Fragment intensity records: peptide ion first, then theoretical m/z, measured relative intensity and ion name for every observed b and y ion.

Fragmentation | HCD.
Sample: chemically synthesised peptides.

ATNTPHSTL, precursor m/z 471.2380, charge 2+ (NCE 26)
132.1019(11) (y1), 173.0921(57) (b2), 233.1496(5) (y2), 287.1350(6) (b3), 385.1956(8) (y7++), 388.1827(11) (b4)
435.7194(14) (y8++), 457.2405(21) (y4), 554.2933(72) (y5), 655.3409(35) (y6), 769.3839(100) (y7), 870.4316(7) (y8)

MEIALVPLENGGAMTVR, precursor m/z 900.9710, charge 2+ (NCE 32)
175.1190(3) (y1), 261.0904(17) (b2), 374.1744(13) (b3), 445.2115(21) (b4), 558.2956(8) (b5), 572.7926(5) (y11++)
657.3640(2) (b6), 691.3556(2) (y7), 805.3985(6) (y8), 934.4411(3) (y9), 1047.5251(2) (y10), 1144.5779(100) (y11)
1243.6464(14) (y12), 1356.7303(4) (y13), 1427.7675(3) (y14)

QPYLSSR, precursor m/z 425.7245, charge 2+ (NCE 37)
175.1190(51) (y1), 226.1186(2) (b2), 262.1510(19) (y2), 313.1689(1) (y5++), 349.1830(96) (y3), 361.6952(2) (y6++)
462.2671(62) (y4), 589.2980(1) (b5), 625.3304(100) (y5), 676.3301(3) (b6), 722.3832(9) (y6)

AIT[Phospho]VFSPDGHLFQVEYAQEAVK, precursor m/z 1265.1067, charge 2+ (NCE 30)
147.1128(19) (y1), 246.1812(29) (y2), 317.2183(40) (y3), 366.1425(29) (b3), 446.2609(43) (y4), 465.2109(24) (b4)
574.3195(42) (y5), 612.2793(9) (b5), 645.3566(41) (y6), 808.4199(43) (y7), 809.9149(10) (y14++), 915.9547(85) (y16++)
937.4625(57) (y8), 959.4707(100) (y17++), 1033.0049(85) (y18++), 1036.5310(32) (y9), 1082.5391(38) (y19++), 1164.5895(40) (y10)
1311.6580(47) (y11), 1424.7421(32) (y12), 1618.8224(14) (y14), 1830.9021(21) (y16)

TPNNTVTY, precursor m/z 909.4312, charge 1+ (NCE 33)
199.1077(38) (b2), 283.1288(13) (y2), 313.1506(16) (b3), 427.1936(100) (b4), 528.2413(91) (b5), 627.3097(34) (b6)
711.3308(13) (y6), 728.3574(10) (b7), 808.3835(8) (y7)